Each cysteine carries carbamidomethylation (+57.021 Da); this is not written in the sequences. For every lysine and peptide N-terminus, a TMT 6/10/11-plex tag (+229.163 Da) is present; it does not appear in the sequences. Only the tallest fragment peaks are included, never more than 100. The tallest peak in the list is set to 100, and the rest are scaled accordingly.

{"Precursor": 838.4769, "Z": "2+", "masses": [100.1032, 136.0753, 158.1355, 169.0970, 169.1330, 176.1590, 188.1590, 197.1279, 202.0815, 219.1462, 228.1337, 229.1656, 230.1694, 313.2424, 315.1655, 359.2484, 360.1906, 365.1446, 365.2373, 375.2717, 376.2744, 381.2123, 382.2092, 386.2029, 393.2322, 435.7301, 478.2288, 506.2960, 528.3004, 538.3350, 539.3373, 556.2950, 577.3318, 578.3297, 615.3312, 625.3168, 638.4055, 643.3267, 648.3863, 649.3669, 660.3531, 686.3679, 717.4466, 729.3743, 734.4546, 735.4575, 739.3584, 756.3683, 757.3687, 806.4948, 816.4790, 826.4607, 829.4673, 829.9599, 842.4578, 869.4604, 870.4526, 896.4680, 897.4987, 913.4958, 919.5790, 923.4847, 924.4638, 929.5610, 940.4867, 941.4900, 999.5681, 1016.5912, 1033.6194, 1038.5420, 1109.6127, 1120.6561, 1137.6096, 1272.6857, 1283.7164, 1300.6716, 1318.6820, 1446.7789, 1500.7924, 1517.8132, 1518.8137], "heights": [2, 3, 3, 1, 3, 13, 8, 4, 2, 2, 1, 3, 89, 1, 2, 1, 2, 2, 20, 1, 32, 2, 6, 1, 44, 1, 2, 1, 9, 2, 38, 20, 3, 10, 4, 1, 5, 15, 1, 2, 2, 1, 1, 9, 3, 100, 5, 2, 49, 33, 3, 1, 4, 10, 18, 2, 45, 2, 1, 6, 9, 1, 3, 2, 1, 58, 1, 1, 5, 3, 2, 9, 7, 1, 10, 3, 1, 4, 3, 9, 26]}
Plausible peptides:
1. YYSNLAPVYK: 0.99
Mods: only the fixed ones
Elemental formula: C75[13C]8H124N14[15N]2O20
Monoisotopic mass: 1674.9387 Da
Precursor error: +0.3 ppm
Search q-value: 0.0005
From protein: Failed axon connections homolog (NEMVEDRAFT_v1g98829, A7RZI7)
Protein's organism: Nematostella vectensis
Residues whose order the peaks leave open: none
Fragment ions:
| m/z | ion |
|---|---|
| 136.0753 | Imm-Y |
| 169.0970 | int. AP |
| 169.1330 | int. PV-CO |
| 197.1279 | int. PV |
| 202.0815 | int. SN |
| 228.1337 | int. NL |
| 230.1694 | intact tag |
| 315.1655 | int. SNL |
| 359.2484 | y1-NH3 |
| 360.1906 | int. PVY |
| 365.1446 | int. YSN |
| 365.2373 | a1 |
| 376.2744 | y1 |
| 386.2029 | int. SNLA |
| 393.2322 | b1 |
| 478.2288 | int. YSNL |
| 528.3004 | a2 |
| 539.3373 | y2 |
| 556.2950 | b2 |
| 615.3312 | a3 |
| 625.3168 | b3-H2O |
| 638.4055 | y3 |
| 643.3267 | b3 |
| 717.4466 | y4-H2O |
| 729.3743 | a4 |
| 735.4575 | y4 |
| 739.3584 | b4-H2O |
| 757.3687 | b4 |
| 806.4948 | y5 |
| 829.4673 | parent-H2O++ |
| 829.9599 | parent-NH3++ |
| 842.4578 | a5 |
| 870.4526 | b5 |
| 913.4958 | a6 |
| 919.5790 | y6 |
| 923.4847 | b6-H2O |
| 924.4638 | b6-NH3 |
| 941.4900 | b6 |
| 1016.5912 | y7-NH3 |
| 1033.6194 | y7 |
| 1038.5420 | b7 |
| 1109.6127 | a8 |
| 1120.6561 | y8 |
| 1137.6096 | b8 |
| 1272.6857 | a9 |
| 1283.7164 | y9 |
| 1300.6716 | b9 |

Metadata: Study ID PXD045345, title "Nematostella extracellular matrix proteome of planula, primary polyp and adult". Organism: Nematostella vectensis. Conditions of this sample: material: decellularized mesoglea (extracellular matrix). Proteins were subjected to digestion with trypsin. Data were collected on Q Exactive.